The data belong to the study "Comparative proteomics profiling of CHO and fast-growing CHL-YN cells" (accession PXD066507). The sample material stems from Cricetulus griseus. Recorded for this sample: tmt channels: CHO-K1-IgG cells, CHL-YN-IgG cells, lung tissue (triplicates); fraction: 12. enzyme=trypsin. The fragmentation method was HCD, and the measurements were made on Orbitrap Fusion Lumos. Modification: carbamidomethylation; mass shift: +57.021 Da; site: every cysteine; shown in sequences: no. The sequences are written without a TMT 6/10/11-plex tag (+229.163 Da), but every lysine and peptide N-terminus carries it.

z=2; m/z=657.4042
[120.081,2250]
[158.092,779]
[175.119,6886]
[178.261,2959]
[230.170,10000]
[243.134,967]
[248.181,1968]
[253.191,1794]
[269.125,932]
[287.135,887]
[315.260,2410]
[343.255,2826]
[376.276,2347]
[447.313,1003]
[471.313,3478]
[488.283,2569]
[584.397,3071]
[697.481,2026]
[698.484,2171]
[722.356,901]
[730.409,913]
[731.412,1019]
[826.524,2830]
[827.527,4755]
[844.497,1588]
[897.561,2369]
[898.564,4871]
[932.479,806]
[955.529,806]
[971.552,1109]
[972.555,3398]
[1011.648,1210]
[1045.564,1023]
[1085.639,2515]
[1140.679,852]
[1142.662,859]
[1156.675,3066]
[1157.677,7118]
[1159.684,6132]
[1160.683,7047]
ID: LQLLEALER - secure, 99%
Precursor mass error: +1.6 ppm | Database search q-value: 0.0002 | Precursor neutral mass: 1312.794 Da | Residues whose order the peaks leave open: L7-E8
Annotated peaks: whole tag = 230.170, y1 = 175.119, b2 = 471.313, b3 = 584.397, b5 = 826.524, b1 = 343.255, y4 = 488.283, a1 = 315.260, b6 = 897.561, b4 = 697.481, y8 = 971.552, y6 = 730.409, y2-NH3 = 287.135, y1-NH3 = 158.092